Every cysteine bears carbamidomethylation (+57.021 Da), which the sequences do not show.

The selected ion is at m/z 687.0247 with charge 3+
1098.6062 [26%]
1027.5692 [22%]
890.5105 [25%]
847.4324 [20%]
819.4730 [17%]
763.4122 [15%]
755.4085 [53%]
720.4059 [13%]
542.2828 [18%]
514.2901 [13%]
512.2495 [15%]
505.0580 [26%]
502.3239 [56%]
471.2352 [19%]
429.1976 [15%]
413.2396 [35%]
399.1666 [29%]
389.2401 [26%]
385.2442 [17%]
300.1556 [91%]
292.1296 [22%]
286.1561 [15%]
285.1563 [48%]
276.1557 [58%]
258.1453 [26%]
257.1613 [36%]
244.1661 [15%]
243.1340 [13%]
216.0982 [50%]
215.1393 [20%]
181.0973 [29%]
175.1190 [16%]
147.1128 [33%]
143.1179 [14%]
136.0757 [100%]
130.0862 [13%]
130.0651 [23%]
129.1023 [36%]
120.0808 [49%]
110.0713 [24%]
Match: YQEIANEIAHAVVLGEFR
Match confidence: 0.90
Modified residues: none | Elemental formula: C93H143N25O28 | Explained intensity: 36% | Source protein: GntR family transcriptional regulator (GQ588_12165, A0A857DKL2) | Measured neutral mass: 2058.052 Da | Order not fixed by the main ion series: Y1-Q2, E3-I4, A5-I8, V13-F17
Annotated peaks: 110.0713 Imm-H, 120.0808 Imm-F, 136.0757 Imm-Y, 175.1190 y1, 292.1296 b2, 300.1556 int(LGE), 514.2901 y9 2+, 720.4059 y6, 763.4122 y14 2+, 819.4730 y7, 890.5105 y8, 1027.5692 y9, 1098.6062 y10

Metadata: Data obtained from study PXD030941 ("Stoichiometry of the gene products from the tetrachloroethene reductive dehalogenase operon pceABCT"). The sample under study is from Dehalobacter restrictus. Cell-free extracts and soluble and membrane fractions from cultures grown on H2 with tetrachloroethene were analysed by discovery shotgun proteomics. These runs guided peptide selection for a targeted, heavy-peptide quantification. Digest: trypsin. Tandem mass spectra were obtained on Orbitrap Exploris 480 by means of HCD fragmentation.